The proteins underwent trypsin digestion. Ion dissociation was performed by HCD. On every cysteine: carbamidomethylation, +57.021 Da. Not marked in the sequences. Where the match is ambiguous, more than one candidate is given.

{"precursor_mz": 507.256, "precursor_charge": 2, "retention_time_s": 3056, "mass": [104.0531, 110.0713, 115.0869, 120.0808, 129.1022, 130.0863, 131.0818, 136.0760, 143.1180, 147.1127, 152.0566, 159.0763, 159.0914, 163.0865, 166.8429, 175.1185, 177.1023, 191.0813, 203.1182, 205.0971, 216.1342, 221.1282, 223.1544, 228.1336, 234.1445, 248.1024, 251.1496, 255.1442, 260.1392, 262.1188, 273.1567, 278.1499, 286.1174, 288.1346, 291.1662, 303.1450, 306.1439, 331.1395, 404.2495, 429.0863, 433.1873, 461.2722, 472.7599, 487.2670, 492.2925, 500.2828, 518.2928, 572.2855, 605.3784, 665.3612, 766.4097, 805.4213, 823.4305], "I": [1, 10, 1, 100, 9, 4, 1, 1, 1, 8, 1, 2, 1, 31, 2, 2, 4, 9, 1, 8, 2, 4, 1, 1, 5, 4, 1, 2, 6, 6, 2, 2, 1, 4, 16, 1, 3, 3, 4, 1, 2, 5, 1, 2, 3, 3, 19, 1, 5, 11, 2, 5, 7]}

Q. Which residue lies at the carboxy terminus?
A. K, that is, lysine.

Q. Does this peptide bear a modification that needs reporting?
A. Yes, it is modified: carbamylation on the N-terminus.

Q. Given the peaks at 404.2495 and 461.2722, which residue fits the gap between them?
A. It works out to 57.0227, which fits glycine (G) (residue mass 57.0215).

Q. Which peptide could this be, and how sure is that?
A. [+43.0058]-FGTFGGLGSK 99%

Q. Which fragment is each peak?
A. 120.0808 (F immonium), 163.0865 (a1), 518.2928 (y6), 291.1662 (y3), 665.3612 (y7), 129.1022 (y1-H2O), 191.0813 (b1), 205.0971 (internal-FG), 147.1127 (y1), 823.4305 (y9), 262.1188 (internal-FGG), 805.4213 (y9-H2O), 234.1445 (y2), 461.2722 (y5), 177.1023 (internal-FG-CO), 288.1346 (internal-GTF-H2O), 404.2495 (y4), 248.1024 (b2), 130.0863 (y1-NH3), 331.1395 (b3-H2O), 306.1439 (internal-GTF), 500.2828 (y6-H2O), 766.4097 (y8), 273.1567 (y3-H2O), 216.1342 (y2-H2O), 159.0763 (internal-GT), 228.1336 (internal-GGL), 131.0818 (internal-GT-CO)

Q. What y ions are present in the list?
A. y1, y2, y3, y4, y5, y6, y7, y8 and y9.

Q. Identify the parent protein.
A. Neuroblast differentiation-associated protein AHNAK (AHNAK, Q09666), residues 5822 to 5831.